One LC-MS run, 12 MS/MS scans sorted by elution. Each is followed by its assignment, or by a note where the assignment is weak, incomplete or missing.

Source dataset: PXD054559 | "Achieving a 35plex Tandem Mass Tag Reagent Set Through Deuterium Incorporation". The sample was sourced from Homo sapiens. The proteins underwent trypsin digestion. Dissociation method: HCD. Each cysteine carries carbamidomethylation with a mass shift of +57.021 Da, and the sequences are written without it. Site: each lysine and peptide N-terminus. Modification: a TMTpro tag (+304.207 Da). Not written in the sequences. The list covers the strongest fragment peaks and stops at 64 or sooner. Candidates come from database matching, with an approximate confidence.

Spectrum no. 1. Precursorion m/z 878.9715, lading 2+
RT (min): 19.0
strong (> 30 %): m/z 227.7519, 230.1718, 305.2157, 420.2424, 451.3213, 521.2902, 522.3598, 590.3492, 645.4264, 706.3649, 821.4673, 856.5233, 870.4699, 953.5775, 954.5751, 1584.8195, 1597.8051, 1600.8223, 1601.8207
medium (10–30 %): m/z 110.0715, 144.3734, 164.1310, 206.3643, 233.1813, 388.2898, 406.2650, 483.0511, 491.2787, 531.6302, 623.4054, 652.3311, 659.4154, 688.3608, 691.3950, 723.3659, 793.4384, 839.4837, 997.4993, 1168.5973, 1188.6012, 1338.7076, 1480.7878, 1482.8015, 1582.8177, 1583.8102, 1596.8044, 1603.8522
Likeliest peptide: no confident match

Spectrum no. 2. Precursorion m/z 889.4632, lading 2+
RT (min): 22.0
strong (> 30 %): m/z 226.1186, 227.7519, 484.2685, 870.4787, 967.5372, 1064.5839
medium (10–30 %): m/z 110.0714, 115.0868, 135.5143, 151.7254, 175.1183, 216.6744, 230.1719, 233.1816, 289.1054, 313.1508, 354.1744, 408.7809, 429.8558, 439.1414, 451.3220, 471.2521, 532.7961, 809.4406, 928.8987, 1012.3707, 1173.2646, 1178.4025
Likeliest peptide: none found

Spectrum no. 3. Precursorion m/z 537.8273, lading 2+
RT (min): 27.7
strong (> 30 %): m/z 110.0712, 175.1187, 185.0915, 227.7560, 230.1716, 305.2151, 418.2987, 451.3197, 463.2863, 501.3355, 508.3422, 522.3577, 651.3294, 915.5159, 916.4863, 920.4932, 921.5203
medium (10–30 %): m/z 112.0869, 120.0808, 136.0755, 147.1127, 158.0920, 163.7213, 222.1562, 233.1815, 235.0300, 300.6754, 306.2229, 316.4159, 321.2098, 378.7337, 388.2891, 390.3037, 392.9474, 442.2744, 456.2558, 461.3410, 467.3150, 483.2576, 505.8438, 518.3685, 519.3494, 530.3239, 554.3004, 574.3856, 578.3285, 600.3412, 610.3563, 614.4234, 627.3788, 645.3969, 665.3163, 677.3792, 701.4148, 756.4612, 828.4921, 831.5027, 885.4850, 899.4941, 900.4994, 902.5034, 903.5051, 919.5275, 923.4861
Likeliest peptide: no confident match

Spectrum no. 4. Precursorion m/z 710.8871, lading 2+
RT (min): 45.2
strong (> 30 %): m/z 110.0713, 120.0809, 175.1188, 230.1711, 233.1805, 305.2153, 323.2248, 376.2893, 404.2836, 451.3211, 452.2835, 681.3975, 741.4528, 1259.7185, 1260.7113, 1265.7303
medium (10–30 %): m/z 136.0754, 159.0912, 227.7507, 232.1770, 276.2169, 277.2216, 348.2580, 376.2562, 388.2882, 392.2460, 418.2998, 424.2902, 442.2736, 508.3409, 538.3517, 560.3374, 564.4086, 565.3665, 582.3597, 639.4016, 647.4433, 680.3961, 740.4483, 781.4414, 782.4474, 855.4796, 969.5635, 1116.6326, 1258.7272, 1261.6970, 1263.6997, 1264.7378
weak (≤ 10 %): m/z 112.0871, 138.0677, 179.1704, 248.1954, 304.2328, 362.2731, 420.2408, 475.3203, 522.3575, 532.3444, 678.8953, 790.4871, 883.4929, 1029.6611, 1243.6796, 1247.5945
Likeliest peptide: unidentified

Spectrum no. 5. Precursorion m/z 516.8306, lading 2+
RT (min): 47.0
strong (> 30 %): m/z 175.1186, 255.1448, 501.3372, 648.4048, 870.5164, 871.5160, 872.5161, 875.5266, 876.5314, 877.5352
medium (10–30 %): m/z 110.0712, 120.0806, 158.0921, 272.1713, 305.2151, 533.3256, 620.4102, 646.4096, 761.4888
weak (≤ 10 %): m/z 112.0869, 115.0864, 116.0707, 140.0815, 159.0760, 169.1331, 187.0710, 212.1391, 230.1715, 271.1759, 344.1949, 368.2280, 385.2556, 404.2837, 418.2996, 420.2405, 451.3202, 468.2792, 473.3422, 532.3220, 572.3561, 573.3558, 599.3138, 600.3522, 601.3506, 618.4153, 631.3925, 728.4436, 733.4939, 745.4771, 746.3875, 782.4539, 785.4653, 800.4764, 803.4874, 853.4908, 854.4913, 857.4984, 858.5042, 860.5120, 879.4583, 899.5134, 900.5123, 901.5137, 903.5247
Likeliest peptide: no confident match

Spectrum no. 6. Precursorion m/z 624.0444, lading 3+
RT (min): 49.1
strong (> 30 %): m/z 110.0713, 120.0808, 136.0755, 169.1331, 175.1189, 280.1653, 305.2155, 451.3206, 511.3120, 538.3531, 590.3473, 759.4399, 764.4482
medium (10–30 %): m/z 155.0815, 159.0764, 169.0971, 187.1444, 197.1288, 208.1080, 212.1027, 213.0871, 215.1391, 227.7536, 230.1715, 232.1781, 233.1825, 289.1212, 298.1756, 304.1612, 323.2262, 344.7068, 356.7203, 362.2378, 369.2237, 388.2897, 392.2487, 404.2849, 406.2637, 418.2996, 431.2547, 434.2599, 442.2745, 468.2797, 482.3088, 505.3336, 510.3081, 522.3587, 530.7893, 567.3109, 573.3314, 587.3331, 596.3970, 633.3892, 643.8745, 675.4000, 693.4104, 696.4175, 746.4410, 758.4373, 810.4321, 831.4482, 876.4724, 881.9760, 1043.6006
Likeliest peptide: VSTTAPVTLASSK (0.85)
Mods: only the fixed ones; Organism: Homo sapiens
Marked peaks: 451.3206 y_1, 538.3531 y_2, 696.4175 y_4, 404.2849 b_1, 693.4104 b_4, 764.4482 b_5, 675.4000 b_4-H2O, 746.4410 b_5-H2O, 1043.6006 b_8-H2O, 280.1653 internal-PVT-H2O, 298.1756 internal-PVT, 305.2155 cleaved tag

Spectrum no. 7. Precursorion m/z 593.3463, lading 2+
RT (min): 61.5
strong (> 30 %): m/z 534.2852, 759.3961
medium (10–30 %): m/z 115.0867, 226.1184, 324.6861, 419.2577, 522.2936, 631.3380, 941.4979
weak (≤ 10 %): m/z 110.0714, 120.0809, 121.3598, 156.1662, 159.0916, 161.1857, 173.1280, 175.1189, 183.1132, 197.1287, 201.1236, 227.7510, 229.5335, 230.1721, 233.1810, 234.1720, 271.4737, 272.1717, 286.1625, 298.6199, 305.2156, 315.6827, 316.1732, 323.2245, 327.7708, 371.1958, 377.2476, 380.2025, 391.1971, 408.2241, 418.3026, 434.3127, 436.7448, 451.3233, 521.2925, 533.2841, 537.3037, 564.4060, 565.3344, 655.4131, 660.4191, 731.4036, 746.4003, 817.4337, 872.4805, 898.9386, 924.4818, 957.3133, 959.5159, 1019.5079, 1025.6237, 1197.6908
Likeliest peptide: no reliable match

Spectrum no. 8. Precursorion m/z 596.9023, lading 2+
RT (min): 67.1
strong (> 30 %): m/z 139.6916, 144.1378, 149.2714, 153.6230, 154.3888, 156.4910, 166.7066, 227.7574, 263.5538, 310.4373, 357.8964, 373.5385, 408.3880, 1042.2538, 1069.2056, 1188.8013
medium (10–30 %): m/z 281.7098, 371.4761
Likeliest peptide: not identified

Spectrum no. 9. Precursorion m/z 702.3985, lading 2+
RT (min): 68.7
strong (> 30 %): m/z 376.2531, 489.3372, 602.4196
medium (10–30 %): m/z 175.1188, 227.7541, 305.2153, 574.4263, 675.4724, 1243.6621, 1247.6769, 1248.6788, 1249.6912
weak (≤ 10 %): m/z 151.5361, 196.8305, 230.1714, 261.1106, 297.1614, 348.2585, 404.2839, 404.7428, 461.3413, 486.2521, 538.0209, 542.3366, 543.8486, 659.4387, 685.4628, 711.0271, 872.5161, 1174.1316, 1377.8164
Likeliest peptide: unidentified

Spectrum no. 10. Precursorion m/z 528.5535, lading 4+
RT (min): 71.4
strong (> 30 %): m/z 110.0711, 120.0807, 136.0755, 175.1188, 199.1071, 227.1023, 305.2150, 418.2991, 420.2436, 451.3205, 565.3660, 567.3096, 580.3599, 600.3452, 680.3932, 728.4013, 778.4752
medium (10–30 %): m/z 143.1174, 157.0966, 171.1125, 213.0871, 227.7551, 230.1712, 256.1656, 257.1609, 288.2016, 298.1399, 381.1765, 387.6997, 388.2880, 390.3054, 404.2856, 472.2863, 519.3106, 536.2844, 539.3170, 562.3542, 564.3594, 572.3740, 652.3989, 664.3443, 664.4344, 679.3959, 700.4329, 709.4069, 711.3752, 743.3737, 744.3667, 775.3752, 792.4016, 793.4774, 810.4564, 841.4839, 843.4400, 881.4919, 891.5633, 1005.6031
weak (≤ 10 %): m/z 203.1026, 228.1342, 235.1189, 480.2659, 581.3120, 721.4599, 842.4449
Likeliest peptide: no confident match

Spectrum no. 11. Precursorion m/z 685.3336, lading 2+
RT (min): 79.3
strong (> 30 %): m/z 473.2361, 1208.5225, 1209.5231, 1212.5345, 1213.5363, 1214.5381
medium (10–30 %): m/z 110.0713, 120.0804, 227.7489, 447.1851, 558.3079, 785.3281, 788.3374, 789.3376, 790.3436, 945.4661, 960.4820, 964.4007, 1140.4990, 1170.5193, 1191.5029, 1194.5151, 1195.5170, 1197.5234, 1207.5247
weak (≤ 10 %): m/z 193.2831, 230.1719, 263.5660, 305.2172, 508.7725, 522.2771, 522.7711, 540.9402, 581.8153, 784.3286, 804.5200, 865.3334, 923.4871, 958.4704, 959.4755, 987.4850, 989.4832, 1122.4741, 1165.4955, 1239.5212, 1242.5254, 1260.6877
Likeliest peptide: unidentified

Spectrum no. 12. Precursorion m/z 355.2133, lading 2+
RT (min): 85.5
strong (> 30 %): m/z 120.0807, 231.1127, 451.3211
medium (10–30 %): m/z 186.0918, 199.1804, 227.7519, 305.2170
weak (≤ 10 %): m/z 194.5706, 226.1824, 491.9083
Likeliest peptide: not identified